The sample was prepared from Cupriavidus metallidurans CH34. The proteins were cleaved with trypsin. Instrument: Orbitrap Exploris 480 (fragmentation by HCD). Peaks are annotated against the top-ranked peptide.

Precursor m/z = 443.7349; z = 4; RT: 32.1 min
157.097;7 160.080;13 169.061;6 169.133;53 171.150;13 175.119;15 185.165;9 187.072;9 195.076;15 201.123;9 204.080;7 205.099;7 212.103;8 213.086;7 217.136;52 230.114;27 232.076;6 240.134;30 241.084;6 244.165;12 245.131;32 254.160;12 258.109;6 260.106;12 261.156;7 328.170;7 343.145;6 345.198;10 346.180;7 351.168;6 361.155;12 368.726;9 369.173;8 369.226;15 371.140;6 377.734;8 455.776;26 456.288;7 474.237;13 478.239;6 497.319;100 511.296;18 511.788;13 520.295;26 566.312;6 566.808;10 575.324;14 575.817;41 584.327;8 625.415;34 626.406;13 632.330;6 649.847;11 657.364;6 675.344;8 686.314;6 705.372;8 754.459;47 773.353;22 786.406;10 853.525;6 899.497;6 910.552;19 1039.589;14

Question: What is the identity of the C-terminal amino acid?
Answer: K = lysine.

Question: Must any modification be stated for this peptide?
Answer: No, none to report.

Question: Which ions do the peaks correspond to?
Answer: 244.165 (y2), 497.319 (y4), 625.415 (y5), 754.459 (y6), 377.734 (y6^2), 853.525 (y7), 910.552 (y8), 455.776 (y8^2), 1039.589 (y9), 520.295 (y9^2), 584.327 (y10^2), 649.847 (y11^2), 245.131 (b2), 346.180 (b3), 474.237 (b4), 368.726 (y6-18^2), 511.296 (y9-18^2), 511.788 (y9-17^2), 575.324 (y10-18^2), 575.817 (y10-17^2), 705.372 (y12-17^2), 328.170 (b3-18), 217.136 (a2), 157.097 (int GV), 169.061 (int EG-18), 187.072 (int EG), 212.103 (int TQ-18), 230.114 (int TQ), 254.160 (int PR), 258.109 (int QE), 260.106 (int QM), 343.145 (int MTQ-18), 361.155 (int MTQ)

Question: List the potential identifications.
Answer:
1) IMTQMQEGVEKPRPK (very strong)

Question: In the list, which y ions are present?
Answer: y2, y4, y5, y6, y7, y8, y9, y10 and y11.

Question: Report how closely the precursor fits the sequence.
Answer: Against the calculated m/z of 443.7353, the error is -0.9 ppm.

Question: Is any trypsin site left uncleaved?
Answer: None.